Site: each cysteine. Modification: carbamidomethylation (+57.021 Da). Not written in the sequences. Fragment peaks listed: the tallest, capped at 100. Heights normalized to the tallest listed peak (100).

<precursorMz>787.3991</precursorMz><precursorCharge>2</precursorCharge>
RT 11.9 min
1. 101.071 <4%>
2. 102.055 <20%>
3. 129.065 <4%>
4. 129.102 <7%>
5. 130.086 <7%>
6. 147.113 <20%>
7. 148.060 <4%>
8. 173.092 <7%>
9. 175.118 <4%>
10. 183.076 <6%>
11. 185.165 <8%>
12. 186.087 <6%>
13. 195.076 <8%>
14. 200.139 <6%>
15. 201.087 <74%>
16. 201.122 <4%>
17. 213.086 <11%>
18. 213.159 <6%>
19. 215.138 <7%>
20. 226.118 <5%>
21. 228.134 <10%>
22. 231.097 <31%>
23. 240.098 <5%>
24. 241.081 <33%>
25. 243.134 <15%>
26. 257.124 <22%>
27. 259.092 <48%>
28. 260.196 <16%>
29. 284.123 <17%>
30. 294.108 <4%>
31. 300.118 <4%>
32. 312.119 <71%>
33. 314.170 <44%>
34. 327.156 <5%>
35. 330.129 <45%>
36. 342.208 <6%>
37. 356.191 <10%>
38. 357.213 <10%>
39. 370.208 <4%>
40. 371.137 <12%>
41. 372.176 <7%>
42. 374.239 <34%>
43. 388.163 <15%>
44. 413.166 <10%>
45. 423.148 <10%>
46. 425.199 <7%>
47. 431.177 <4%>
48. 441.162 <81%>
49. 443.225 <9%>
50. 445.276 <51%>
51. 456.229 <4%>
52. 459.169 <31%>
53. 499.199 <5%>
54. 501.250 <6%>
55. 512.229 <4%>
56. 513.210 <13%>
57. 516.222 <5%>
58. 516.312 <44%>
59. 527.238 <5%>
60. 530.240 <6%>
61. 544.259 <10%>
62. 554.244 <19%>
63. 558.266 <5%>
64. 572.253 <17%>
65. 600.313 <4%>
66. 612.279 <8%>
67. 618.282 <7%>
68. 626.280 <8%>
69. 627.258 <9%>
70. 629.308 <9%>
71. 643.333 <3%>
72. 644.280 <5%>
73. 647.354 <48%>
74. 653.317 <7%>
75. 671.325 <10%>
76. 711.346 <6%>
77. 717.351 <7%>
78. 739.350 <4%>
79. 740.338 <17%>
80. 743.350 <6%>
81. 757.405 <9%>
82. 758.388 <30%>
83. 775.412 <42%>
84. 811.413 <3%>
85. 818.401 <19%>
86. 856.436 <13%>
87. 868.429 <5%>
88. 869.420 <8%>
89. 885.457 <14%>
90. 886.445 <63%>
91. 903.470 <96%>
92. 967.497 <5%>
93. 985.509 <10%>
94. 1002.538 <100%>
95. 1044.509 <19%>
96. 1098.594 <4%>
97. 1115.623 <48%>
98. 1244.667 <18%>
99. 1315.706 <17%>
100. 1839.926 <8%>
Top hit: EEAELVQQMAANIK
Probability correct: 0.99
Modifications: none
Calculated mass: 1572.7818 Da
Precursor error: +1.2 ppm
Explained intensity: 78%
Cleavages seen: 12 of 13
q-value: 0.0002
Observed mass: 1572.784 Da
Order not shown by the fragments: none
Ion assignments: 1002.54 y9 | 903.47 y8 | 441.16 b4-H2O | 201.09 int EA | 312.12 b3-H2O | 886.45 y8-NH3 | 445.28 y4 | 259.09 b2 | 647.35 y6 | 1115.62 y10 | 330.13 b3 | 516.31 y5 | 314.17 int AEL | 775.41 y7 | 374.24 y3 | 241.08 b2-H2O | 459.17 b4 | 231.10 a2 | 758.39 y7-NH3 | 257.12 int QQ | 102.06 a1 | 147.11 y1 | 554.24 b5-H2O | 1244.67 y11 | 572.25 b5 | 1315.71 y12 | 260.20 y2 | 243.13 int EL | 388.16 int QQM | 357.21 y3-NH3 | 228.13 int VQ | 356.19 int VQQ | 544.26 a5 | 985.51 y9-NH3 | 671.33 b6 | 185.17 int LV-CO | 130.09 y1-NH3 | 173.09 int EA-CO | 129.10 y1-H2O | 215.14 int EL-CO | 653.32 b6-H2O | 183.08 int EA-H2O | 186.09 int AN | 213.16 int LV | 200.14 int VQ-CO | 1098.59 y10-NH3 | 370.21 int AANI | 431.18 a4 | 101.07 imm Q | 643.33 a6

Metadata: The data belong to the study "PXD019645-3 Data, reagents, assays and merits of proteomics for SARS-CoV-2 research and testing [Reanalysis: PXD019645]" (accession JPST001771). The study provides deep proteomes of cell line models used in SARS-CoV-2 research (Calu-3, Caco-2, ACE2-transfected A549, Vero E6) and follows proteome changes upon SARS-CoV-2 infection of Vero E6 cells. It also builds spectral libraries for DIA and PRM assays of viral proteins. Experimental condition: material: cells. enzyme=trypsin. What were the spectra measured on? Orbitrap Fusion Lumos.